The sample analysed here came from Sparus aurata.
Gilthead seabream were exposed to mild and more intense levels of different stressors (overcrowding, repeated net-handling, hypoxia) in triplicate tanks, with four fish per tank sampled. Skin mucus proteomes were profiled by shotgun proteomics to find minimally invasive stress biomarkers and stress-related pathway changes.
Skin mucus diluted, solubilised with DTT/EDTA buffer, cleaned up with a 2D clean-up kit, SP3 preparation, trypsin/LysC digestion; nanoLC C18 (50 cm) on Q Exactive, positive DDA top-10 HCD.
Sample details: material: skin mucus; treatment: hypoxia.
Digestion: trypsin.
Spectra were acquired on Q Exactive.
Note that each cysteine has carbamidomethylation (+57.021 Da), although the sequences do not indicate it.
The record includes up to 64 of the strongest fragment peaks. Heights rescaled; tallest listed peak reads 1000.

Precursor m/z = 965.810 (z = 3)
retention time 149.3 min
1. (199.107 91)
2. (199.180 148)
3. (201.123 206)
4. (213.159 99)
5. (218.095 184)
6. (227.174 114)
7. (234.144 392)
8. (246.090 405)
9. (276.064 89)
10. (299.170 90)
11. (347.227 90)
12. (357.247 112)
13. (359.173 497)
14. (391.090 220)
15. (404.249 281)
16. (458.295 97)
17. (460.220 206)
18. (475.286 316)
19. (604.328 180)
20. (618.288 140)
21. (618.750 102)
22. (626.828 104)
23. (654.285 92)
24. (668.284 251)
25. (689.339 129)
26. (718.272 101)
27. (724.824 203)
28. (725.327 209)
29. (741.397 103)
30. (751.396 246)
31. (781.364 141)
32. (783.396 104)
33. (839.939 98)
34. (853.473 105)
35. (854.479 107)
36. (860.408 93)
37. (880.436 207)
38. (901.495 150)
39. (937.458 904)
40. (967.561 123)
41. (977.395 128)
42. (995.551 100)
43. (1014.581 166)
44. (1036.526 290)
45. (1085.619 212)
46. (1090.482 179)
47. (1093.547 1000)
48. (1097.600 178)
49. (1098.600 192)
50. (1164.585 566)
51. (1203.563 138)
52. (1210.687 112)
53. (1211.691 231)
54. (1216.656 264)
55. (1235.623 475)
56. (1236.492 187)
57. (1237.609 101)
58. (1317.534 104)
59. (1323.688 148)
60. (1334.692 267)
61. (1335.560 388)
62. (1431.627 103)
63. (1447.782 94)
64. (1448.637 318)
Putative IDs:
1. NMITGTSQADCGVLIVAAGVGEFEAGISK | 99%
Calculated monoisotopic mass: 2894.4154 Da
Intensity explained: 63%
Bonds covered: 20 of 28
Protein: Elongation factor 1-alpha (LOC115578801, A0A671YTV1)
Location: 101-129
Neutral mass: 2894.408 Da
Interpreted peaks: 199.180: internal LI-CO; 201.123: internal IS; 213.159: internal VL; 218.095: a2; 227.174: internal LI; 234.144: y2; 246.090: b2; 276.064: internal DC; 299.170: internal VAAG; 347.227: y3; 359.173: b3; 404.249: y4; 460.220: b4; 475.286: y5; 604.328: y6; 618.288: b6; 751.396: y7; 880.436: y8; 937.458: y9; 1036.526: y10; 1093.547: y11; 1164.585: y12; 1235.623: y13; 1236.492: b12; 1334.692: y14; 1335.560: b13; 1431.627: b14-NH3; 1447.782: y15; 1448.637: b14